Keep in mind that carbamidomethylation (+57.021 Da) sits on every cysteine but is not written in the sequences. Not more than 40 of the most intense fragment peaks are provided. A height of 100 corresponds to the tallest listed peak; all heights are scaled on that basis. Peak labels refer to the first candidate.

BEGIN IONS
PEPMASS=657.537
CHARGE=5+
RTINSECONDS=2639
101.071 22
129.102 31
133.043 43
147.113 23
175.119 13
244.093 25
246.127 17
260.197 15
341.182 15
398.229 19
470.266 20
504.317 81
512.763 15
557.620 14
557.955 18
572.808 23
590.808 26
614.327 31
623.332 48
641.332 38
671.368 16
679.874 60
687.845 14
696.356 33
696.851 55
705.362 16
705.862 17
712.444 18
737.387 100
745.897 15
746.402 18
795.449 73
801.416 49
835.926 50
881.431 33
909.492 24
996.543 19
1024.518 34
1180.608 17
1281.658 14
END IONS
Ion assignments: 147.11 -> y1 +K; 260.20 -> y2 +I; 504.32 -> y4 +PF; 795.45 -> y7 +PGH; 398.23 -> y7^2; 909.49 -> y8 +N; 1024.52 -> y9 +D; 512.76 -> y9^2; 1180.61 -> y11 +GV; 590.81 -> y11^2; 1281.66 -> y12 +T; 641.33 -> y12^2; 705.36 -> y13^2 +Q; 712.44 -> b6; 572.81 -> b10^2; 623.33 -> b11^2 +T; 679.87 -> b12^2 +L; 737.39 -> b13^2 +D; 801.42 -> b14^2 +Q; 881.43 -> b15^2 +C; 129.10 -> y1-18; 696.36 -> y13-18^2; 696.85 -> y13-17^2; 614.33 -> b11-18^2; 244.09 -> int. DQ; 101.07 -> imm. Q; 133.04 -> imm. C(cam); 705.86 -> y13^2 M+1
Peptide: LRNKVTPN(deam)GYTLDQCIQTGVDNPGHPFIK
Est. probability: 0.90
Theoretical neutral mass: 3282.6455 Da | Matched intensity: 81% | Protein: Creatine kinase S-type, mitochondrial (CKMT2, P17540) | Residues: 76-104 | Protein's organism: Homo sapiens | Observed mass: 3282.649 Da

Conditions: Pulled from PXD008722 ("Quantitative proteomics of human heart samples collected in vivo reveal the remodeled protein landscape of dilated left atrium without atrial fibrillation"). The origin of the sample is Homo sapiens. Recorded for this sample: material: right atrium biopsy; clinical group: mitral valve regurgitation; fraction: 1. The peptides result from digestion with trypsin. The mass spectrometer used was Q Exactive, with HCD as the fragmentation method.